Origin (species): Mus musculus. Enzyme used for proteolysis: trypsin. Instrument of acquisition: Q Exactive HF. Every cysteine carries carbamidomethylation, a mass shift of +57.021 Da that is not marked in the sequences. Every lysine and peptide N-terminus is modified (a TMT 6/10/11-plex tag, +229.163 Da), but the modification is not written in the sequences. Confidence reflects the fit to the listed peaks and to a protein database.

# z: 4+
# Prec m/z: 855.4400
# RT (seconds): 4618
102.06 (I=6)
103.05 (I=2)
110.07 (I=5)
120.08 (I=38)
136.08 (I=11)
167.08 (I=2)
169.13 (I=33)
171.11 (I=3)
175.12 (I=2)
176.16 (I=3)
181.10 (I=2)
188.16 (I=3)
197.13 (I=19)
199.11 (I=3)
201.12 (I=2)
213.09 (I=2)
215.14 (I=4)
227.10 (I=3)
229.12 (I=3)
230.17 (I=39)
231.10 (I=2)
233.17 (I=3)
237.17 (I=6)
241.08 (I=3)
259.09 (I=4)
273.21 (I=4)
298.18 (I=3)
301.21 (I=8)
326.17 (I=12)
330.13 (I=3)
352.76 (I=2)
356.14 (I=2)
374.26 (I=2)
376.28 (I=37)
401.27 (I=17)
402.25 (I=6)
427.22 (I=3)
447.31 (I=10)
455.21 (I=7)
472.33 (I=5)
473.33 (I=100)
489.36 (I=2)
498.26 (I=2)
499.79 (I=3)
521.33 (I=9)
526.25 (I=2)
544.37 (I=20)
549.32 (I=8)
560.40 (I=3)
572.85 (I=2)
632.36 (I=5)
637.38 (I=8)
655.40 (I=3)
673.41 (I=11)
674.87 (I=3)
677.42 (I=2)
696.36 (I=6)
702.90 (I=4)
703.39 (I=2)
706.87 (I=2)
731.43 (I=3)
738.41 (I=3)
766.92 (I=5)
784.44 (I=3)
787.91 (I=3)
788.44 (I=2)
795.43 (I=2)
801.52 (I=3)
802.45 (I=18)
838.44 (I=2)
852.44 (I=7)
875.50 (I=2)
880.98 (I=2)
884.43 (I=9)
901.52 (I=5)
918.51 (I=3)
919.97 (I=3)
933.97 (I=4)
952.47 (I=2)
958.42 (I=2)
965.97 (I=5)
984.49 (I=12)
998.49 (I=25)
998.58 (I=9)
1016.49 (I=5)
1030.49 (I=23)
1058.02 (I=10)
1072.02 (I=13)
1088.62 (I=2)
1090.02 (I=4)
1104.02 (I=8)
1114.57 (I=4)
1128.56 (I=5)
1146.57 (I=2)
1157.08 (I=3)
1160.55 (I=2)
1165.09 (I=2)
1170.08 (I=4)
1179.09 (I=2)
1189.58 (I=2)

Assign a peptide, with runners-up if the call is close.
ATFM[Oxidation]VGSYGPRPEEYEFLTPVEEAPK (99%)

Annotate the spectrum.
102.06 is Imm-E | 120.08 is Imm-F | 136.08 is Imm-Y | 169.13 is int PV-CO | 171.11 is int TP-CO | 181.10 is int TP-H2O | 197.13 is int PV | 199.11 is int TP | 201.12 is int VE-CO | 215.14 is int LT | 227.10 is int PE | 229.12 is int VE | 230.17 is tag ion | 231.10 is int EE-CO | 237.17 is y2++ | 241.08 is int EE-H2O | 259.09 is int EE | 273.21 is a1 | 298.18 is int TPV | 301.21 is b1 | 326.17 is int PVE | 330.13 is int EEA | 356.14 is int PEE | 374.26 is a2 | 376.28 is y1 | 402.25 is b2 | 427.22 is int TPVE | 455.21 is int PVEE | 473.33 is y2 | 499.79 is y7++ | 521.33 is a3 | 526.25 is int PVEEA | 544.37 is y3 | 549.32 is b3 | 632.36 is b4-CH4SO | 655.40 is y4-H2O | 673.41 is y4 | 696.36 is b4 | 706.87 is b11++ | 731.43 is b5-CH4SO | 784.44 is y5-H2O | 795.43 is b5 | 802.45 is y5 | 884.43 is b14++ | 901.52 is y6 | 965.97 is b15++ | 998.58 is y7 | 1030.49 is b16++ | 1104.02 is b17++ | 1160.55 is b18++